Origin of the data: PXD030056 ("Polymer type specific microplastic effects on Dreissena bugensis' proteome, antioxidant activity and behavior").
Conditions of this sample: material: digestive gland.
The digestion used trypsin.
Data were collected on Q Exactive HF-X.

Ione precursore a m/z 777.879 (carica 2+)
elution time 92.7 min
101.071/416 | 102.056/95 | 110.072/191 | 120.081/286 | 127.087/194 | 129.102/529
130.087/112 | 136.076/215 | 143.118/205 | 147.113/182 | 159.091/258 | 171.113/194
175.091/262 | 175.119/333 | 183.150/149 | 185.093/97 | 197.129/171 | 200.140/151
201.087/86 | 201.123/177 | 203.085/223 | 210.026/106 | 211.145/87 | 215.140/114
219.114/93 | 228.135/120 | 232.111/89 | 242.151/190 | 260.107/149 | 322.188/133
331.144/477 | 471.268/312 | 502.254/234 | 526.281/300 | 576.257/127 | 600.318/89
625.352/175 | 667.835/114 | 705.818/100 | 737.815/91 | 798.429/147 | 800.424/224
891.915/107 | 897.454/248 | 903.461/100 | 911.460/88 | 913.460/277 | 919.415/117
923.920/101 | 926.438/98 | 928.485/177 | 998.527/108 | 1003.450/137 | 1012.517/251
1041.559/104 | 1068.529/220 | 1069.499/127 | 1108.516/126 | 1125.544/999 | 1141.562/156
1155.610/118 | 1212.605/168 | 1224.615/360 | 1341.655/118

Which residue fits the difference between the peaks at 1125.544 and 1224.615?
With a residue mass of 99.068, valine (V) matches the gap of 99.071.

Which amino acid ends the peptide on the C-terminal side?
That is arginine (R).

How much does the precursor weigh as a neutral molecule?
Multiplying (m/z − 1.00728) by 2 gives a neutral mass of 1553.743 Da.

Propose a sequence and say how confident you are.
AMQVGGNSNAVGFFR, probability 99%

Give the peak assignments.
  175.119 y1 +R
  322.188 y2 +F
  526.281 y4 +GF
  625.352 y5 +V
  897.454 y8 +SNA
  1068.529 y10 +GN
  1125.544 y11 +G
  1224.615 y12 +V
  203.085 b2 +AM
  331.144 b3 +Q
  1108.516 y11-17
  667.835 y13-18(2+)
  175.091 a2
  228.135 internal AVG
  101.071 imm(Q)
  120.081 imm(F)

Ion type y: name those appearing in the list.
y1, y2, y4, y5, y8, y10, y11 and y12.

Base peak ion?
The annotation at m/z 1125.544 is y11, which stands for the last 11 residues (GGNSNAVGFFR), charge 1+.

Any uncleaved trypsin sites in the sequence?
There are none.

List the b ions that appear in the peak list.
b2 and b3.